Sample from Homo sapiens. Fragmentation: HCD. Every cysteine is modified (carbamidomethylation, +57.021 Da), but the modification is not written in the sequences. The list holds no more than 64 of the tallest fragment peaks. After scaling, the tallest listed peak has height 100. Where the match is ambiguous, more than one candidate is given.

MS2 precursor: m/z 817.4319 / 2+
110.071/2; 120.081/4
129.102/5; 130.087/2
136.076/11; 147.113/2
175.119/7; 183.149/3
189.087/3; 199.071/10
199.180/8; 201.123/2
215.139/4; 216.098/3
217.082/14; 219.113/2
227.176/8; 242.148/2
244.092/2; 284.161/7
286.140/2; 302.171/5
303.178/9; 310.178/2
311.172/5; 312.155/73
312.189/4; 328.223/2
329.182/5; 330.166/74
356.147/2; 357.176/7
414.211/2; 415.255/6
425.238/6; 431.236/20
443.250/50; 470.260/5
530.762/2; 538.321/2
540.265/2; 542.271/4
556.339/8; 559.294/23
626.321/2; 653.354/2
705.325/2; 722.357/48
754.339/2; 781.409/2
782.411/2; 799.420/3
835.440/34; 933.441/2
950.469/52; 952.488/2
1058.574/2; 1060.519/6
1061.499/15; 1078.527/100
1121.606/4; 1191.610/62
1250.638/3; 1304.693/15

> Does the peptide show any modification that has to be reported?
Yes. To be listed: deamidation on N1.

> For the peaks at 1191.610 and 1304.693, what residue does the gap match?
The interval measures 113.083 and matches leucine or isoleucine (L/I), residue mass 113.084.

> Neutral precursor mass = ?
By the relation M = (m/z − 1.00728) × 2, M is 1632.849 Da.

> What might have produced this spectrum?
{"N(+0.98)TLLIQDIYQQQR": 0.99}

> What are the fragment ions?
1078.527 = y8+; 330.166 = b3+; 312.155 = b3-H2O+; 1191.610 = y9+; 950.469 = y7+; 443.250 = b4+; 722.357 = y5+; 835.440 = y6+; 559.294 = y4+; 431.236 = y3+; 1304.693 = y10+; 1061.499 = y8-NH3+; 217.082 = b2+; 136.076 = imm. Y; 199.071 = b2-H2O+; 303.178 = y2+; 556.339 = b5+; 199.180 = int LL-CO; 227.176 = int LL; 175.119 = y1+; 357.176 = int IQD; 415.255 = a4+; 425.238 = b4-H2O+; 1060.519 = y8-H2O+; 302.171 = a3+; 470.260 = int LIQD; 542.271 = y4-NH3+; 215.139 = int TL; 216.098 = int QD-CO; 189.087 = a2+; 799.420 = b7+; 538.321 = b5-H2O+; 328.223 = int TLL; 244.092 = int QD; 933.441 = y7-NH3+; 530.762 = y8-H2O++; 705.325 = y5-NH3+; 781.409 = b7-H2O+; 414.211 = y3-NH3+; 242.148 = int IQ

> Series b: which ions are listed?
b2, b3, b4, b5 and b7.